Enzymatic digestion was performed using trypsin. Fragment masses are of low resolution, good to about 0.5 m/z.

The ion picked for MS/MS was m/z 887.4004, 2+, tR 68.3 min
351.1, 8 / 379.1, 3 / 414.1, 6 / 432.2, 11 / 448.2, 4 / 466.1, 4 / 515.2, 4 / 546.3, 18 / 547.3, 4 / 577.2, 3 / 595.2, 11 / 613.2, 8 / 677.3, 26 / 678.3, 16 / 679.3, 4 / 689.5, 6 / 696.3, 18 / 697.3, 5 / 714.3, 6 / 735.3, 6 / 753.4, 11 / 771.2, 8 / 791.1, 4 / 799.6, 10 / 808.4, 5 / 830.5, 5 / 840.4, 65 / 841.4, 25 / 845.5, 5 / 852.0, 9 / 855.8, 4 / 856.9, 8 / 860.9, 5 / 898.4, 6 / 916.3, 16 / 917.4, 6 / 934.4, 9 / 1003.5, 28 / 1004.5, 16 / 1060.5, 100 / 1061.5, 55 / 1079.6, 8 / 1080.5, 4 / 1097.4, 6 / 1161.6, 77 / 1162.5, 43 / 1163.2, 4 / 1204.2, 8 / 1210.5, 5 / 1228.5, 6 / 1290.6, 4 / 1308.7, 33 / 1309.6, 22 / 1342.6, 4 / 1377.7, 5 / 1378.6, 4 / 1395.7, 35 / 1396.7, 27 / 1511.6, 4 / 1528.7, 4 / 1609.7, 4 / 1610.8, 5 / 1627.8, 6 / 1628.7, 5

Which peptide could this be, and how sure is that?
ASGYSFTGYYMNWVK
Confidence: 0.99
Close rivals: none in contention

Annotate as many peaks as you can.
- 351.1: a4
- 379.1: b4
- 432.2: y3
- 448.2: b5-H2O
- 466.1: b5
- 546.3: y4
- 547.3: y4 13C
- 595.2: b6-H2O
- 613.2: b6
- 677.3: y5
- 696.3: b7-H2O
- 714.3: b7
- 753.4: b8-H2O
- 771.2: b8
- 799.6: y13-H2O²⁺
- 808.4: y13²⁺
- 840.4: y6
- 841.4: y6 13C
- 852.0: y14²⁺
- 916.3: b9-H2O
- 934.4: b9
- 1003.5: y7
- 1004.5: y7 13C
- 1060.5: y8
- 1061.5: y8 13C
- 1079.6: b10-H2O
- 1080.5: b10-H2O 13C
- 1097.4: b10
- 1161.6: y9
- 1162.5: y9 13C
- 1210.5: b11-H2O
- 1228.5: b11
- 1290.6: y10-H2O
- 1308.7: y10
- 1309.6: y10 13C
- 1342.6: b12
- 1377.7: y11-H2O
- 1395.7: y11
- 1396.7: y11 13C
- 1511.6: b13-NH3
- 1528.7: b13
- 1609.7: b14-H2O
- 1610.8: b14-NH3
- 1627.8: b14
- 1628.7: b14 13C

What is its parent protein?
Immunoglobulin heavy variable V1-42 (Ighv1-42, A0A0A6YY38, Mus musculus), residues 43 to 57.

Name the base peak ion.
It is y8 at m/z 1060.5: the last 8 residues (GYYMNWVK), charge 1+.

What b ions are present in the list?
b4, b5, b6, b7, b8, b9, b10, b11, b12, b13 and b14.